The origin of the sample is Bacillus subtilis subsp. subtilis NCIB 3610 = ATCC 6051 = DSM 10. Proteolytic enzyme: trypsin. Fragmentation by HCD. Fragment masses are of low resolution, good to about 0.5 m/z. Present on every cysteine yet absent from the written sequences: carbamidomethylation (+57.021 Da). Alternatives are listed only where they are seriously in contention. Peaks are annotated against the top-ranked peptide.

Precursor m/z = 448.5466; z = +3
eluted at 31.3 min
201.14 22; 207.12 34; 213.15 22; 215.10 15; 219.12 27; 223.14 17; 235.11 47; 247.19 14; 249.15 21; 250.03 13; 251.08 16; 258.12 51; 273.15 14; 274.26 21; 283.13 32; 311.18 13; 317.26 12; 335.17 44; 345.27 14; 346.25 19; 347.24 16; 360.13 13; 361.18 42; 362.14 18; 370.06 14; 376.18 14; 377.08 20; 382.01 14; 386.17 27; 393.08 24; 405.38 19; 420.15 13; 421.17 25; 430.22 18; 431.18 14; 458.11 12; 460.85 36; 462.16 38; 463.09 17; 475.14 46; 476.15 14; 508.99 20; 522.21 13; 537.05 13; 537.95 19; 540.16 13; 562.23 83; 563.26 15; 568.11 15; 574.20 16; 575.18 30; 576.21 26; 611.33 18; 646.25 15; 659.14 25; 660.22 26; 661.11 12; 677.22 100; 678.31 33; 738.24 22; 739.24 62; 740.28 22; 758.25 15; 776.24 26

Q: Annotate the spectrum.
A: y2 (274.26); y3 (361.18); y4 (475.14); y5 (562.23); y6 (677.22); y7 (776.24); y8++ (462.16); b3 (258.12); b4 (421.17); b5 (568.11); y4 isotope (476.15); y5 isotope (563.26); y6 isotope (678.31)

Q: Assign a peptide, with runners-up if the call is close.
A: GEAYFVDSNSVR
Confidence: very strong, 99%

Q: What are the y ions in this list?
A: y2, y3, y4, y5, y6, y7 and y8.

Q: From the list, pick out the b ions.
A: b3, b4 and b5.